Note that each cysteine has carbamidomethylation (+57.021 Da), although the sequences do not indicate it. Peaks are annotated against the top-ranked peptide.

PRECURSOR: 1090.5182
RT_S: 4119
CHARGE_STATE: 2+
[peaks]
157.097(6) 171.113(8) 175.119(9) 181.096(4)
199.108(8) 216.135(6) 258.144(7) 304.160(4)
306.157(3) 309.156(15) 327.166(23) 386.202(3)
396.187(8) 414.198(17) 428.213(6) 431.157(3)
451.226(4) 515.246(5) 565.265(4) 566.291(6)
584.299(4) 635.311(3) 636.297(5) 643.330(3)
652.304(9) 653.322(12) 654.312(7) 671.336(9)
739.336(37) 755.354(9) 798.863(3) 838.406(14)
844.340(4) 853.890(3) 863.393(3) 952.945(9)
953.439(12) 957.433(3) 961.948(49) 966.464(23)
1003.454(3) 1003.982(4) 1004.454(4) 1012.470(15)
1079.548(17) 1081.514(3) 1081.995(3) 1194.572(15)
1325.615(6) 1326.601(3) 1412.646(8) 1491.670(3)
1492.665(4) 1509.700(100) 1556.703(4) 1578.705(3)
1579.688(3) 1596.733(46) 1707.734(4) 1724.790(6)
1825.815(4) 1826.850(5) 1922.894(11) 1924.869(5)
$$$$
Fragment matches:
y1 175.12
y2 304.16
y3 451.23
y5 652.30
y6 739.34
y7 838.41
y8 966.46
y9 1079.55
y10 1194.57
y11 1325.62
y12 1412.65
y13 1509.70
y13^2+ 755.35
y14 1596.73
y14^2+ 798.86
y15 1724.79
y17 1922.89
y17^2+ 961.95
y18^2+ 1012.47
b2 157.10
b3 258.14
b6 584.30
b7 671.34
y13-NH3 1492.67
y15-H2O^2+ 853.89
y17-H2O^2+ 952.95
y17-NH3^2+ 953.44
b6-H2O 566.29
b7-H2O 653.32
b7-NH3 654.31
prec-H2O^2+ 1081.51
prec-NH3^2+ 1082.00
int. TP-CO 171.11
int. TP-H2O 181.10
int. TP 199.11
int. PTQ-H2O 309.16
int. PTQ 327.17
int. PTQS 414.20
int. TPTQ 428.21
int. PSMD 431.16
Suggested sequence: GVTPTQSPSMDIQVSSNFER
Posterior probability: 99%
Could also be: none
Mods: none
Monoisotopic mass: 2179.0215 Da
Precursor mass error: +0.1 ppm
Explained intensity: 85%
Neutral mass: 2179.022 Da
Order not shown by the fragments: G1-V2, P4-T5, S16-N17

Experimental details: The origin of the sample is Methylocystis hydrogenophila. Sample details: strain: SC2; material: cells. Proteolysis: trypsin. Which instrument? Q Exactive.